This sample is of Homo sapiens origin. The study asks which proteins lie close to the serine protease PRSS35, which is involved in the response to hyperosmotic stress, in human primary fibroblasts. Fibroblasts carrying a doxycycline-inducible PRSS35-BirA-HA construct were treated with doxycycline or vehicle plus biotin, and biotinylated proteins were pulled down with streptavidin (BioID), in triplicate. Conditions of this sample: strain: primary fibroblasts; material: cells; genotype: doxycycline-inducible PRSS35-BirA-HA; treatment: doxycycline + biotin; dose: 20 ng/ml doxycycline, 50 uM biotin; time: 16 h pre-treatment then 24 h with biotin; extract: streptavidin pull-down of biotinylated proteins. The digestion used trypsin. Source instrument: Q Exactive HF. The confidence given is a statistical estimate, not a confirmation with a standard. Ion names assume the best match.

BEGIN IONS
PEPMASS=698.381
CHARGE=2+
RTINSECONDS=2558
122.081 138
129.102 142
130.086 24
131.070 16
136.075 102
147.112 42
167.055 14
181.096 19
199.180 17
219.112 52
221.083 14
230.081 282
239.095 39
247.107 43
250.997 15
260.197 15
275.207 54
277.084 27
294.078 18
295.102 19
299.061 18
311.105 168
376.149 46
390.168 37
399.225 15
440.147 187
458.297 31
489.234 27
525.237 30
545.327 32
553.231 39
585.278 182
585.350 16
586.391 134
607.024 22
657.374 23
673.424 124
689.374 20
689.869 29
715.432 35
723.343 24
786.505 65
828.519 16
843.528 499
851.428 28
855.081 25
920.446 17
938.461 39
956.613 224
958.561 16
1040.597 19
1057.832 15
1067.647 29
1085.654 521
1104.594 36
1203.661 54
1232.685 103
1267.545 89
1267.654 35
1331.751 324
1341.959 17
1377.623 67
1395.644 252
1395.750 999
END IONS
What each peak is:
  129.10 y1-H2O
  130.09 y1-NH3
  136.08 immonium Y
  147.11 y1
  247.11 b2-CH4SO
  275.21 y2
  277.08 int. M[Oxidation]E
  311.11 b2
  376.15 b3-CH4SO
  390.17 int. M[Oxidation]EL
  399.23 int. ISPT
  440.15 b3
  489.23 b4-CH4SO
  525.24 a4
  553.23 b4
  586.39 y5
  673.42 y6
  689.37 prec-H2O++
  689.87 prec-NH3++
  723.34 b6
  786.51 y7
  843.53 y8
  956.61 y9
  1067.65 y10-H2O
  1085.65 y10
  1232.69 y11
  1395.75 prec
Sequences that fit: {"YM[Oxidation]ELGISPTIKK": "confident, 99%"}
Modified residues: oxidation on M2
Formula: C63H106N14O19S
Share of listed intensity explained: 65%
Cleavages seen: 9 of 11
From protein: Inactive serine protease 35 (PRSS35, Q8N3Z0)
Location: 290-301
Taxon: Homo sapiens
Order taken from the database: P8-I10